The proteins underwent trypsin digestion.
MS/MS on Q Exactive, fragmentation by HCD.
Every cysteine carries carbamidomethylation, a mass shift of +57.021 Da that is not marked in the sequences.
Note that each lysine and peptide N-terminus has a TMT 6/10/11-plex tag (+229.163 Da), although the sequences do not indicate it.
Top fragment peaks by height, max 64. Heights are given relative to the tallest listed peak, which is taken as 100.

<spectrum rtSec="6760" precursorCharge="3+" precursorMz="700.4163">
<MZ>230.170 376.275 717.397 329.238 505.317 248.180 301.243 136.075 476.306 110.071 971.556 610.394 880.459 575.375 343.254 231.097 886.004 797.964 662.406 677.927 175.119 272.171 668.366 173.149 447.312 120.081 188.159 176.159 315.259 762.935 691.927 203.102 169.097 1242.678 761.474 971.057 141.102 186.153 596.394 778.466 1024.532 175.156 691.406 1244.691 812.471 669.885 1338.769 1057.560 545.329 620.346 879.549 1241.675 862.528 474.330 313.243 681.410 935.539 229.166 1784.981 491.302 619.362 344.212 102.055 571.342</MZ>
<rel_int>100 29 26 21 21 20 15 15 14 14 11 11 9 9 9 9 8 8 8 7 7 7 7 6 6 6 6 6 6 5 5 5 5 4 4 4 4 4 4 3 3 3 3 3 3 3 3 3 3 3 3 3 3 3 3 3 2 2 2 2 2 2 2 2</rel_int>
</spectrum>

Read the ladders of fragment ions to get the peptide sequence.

Precursor neutral mass is 2098.227 Da (m/z 700.4163, charge state 3+).

Take water plus a proton (19.018) as the start and read the y series from the C-terminus:
y1 376.275: +357.257 = K(+229.16)
y2 505.317: +129.042 = E
y3 620.346: +115.029 = D
y4 717.397: +97.051 = P
y5 880.459: +163.062 = Y
y7 1338.769: +458.310 = a gap that fits K(+229.16) + T (order open)
Beyond the last y ion, up to the whole peptide (MH+): 760.47 = an unread stretch

b ladder, starting at 1.007 for a proton, read from the N-terminus:
b1 329.238: +328.231 = V with the terminal +229.16
b2 476.306: +147.068 = F
b3 575.375: +99.069 = V
b4 662.406: +87.031 = S
b5 761.474: +99.068 = V
b6 862.528: +101.054 = T

Given the precursor mass, the b ion at 862.528 and the y ion at 880.459 break bonds that are 357.25 apart: K(+229.16)

The match is VFVSVTKYPDEK (calculated mass 2098.228 Da).

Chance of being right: 99%
What each peak is:
230.170	whole tag
376.275	y1
717.397	y4
329.238	b1
505.317	y2
301.243	a1
136.075	imm(Y)
476.306	b2
610.394	b7++
880.459	y5
575.375	b3
886.004	y11++
797.964	b10++
662.406	b4
120.081	imm(F)
762.935	y9++
691.927	b8++
761.474	b5
812.471	y10++
669.885	y7++
1338.769	y7
620.346	y3
862.528	b6
619.362	y6++
102.055	imm(E)